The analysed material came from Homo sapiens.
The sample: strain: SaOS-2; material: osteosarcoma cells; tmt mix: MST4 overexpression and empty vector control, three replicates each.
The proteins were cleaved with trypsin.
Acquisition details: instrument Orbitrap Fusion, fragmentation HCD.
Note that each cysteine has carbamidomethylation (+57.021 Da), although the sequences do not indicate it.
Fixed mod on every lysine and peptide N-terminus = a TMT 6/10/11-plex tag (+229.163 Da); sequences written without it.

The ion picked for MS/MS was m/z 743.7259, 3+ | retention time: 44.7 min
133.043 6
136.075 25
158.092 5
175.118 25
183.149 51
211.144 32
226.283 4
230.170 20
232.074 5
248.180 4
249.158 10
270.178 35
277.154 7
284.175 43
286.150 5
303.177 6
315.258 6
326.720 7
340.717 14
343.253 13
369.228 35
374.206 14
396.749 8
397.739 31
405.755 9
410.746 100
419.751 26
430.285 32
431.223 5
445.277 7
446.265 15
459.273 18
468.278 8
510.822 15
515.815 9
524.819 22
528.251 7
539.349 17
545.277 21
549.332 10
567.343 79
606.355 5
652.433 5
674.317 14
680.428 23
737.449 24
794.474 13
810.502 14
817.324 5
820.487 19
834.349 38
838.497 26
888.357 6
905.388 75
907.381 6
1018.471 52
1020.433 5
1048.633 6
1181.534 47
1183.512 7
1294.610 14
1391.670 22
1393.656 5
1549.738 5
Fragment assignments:
mz,ion
175.118,y1
303.177,y2
545.277,y4
674.317,y5
834.349,y6
905.388,y7
1018.471,y8
1181.534,y9
1294.610,y10
1391.670,y11
1549.738,y13
343.253,b1
430.285,b2
567.343,b3
284.175,b3++
680.428,b4
340.717,b4++
737.449,b5
369.228,b5++
838.497,b6
419.751,b6++
468.278,b7++
1048.633,b8
524.819,b8++
606.355,b9++
158.092,y1-NH3
286.150,y2-NH3
528.251,y4-NH3
817.324,y6-NH3
888.357,y7-NH3
549.332,b3-H2O
820.487,b6-H2O
410.746,b6-H2O++
459.273,b7-H2O++
515.815,b8-H2O++
315.258,a1
539.349,a3
652.433,a4
810.502,a6
183.149,PL-CO internal
211.144,PL internal
232.074,AC internal
249.158,LY-CO internal
277.154,LY internal
374.206,PLY internal
133.043,imm. C(cam)
136.075,imm. Y
230.170,whole tag
Best hit: ISHLGTPLYLACENQQR
Probability correct: 0.99
Chemical formula: C94[13C]4H158N27[15N]O29S
Mass error: -0.7 ppm
Bonds covered: 15 of 16
Organism: Homo sapiens